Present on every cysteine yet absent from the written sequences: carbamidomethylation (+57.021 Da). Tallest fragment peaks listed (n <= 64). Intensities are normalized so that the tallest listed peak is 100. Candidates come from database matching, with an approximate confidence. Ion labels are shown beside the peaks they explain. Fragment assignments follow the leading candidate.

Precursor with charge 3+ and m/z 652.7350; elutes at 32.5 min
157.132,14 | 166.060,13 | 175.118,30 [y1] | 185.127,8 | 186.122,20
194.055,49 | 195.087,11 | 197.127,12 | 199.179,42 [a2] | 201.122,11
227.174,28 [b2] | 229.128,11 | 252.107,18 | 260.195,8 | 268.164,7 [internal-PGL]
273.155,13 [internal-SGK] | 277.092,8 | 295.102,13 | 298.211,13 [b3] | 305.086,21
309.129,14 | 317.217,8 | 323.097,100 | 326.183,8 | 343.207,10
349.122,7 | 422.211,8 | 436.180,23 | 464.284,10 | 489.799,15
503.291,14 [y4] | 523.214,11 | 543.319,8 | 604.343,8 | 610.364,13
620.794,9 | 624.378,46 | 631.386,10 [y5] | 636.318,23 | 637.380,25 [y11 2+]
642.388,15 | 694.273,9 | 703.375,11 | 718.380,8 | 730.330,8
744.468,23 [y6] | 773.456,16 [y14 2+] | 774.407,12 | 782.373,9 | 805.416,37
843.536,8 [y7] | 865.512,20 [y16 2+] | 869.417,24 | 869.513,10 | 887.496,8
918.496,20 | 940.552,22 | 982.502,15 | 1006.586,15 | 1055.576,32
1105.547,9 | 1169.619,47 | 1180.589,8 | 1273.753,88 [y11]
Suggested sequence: ILAISGKPGLYVLKVQTR 0.99
Precursor mass error: -5.1 ppm
Matched intensity: 28%
Bond coverage: 9 of 17
Source protein: Uncharacterized protein (Fjoh_2533, A5FGV6)
Protein positions: 6-23
Organism: Flavobacterium johnsoniae
Precursor neutral mass: 1955.183 Da
Residues whose order the peaks leave open: S5-K7, P8-Y11, V15-T17

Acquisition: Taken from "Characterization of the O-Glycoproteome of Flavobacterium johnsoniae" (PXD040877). The sample comes from Flavobacterium johnsoniae UW101. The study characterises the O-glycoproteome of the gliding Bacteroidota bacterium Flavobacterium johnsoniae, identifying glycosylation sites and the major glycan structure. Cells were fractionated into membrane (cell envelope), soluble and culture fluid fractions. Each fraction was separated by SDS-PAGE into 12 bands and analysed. Proteins were subjected to digestion with trypsin. MS/MS acquired on Orbitrap Fusion Lumos.